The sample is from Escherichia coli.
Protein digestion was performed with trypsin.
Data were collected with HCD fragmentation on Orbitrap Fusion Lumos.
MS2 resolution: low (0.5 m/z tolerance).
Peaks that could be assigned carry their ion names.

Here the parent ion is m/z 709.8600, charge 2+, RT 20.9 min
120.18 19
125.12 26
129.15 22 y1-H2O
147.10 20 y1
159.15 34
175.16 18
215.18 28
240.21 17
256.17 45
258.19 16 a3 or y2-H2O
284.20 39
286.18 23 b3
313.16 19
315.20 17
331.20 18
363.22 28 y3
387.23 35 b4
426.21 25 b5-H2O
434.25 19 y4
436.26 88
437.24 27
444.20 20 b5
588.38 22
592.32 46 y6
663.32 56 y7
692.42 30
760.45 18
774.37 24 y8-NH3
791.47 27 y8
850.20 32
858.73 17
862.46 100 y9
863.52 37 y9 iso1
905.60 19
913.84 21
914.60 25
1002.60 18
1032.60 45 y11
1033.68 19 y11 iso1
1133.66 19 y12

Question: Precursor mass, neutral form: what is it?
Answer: The value is 1417.705 Da, the product of (m/z − 1.00728) and 2.

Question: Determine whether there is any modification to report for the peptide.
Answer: No modifications to list.

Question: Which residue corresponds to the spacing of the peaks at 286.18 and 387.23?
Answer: The residue matching the gap of 101.05 is threonine (T), residue mass 101.05.

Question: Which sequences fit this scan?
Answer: {"GDLTGIAQAGTASEK": 0.99}

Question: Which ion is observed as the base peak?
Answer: The peak at m/z 862.46 is assigned to y9, which represents the last 9 residues (AQAGTASEK), charge 1+.

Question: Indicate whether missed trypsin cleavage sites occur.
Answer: Count: 0.

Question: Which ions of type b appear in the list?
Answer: b3, b4 and b5.

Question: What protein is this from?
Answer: Helicase HerA-like C-terminal domain-containing protein (yjgR, A0A6M7H131), residues 61 to 75.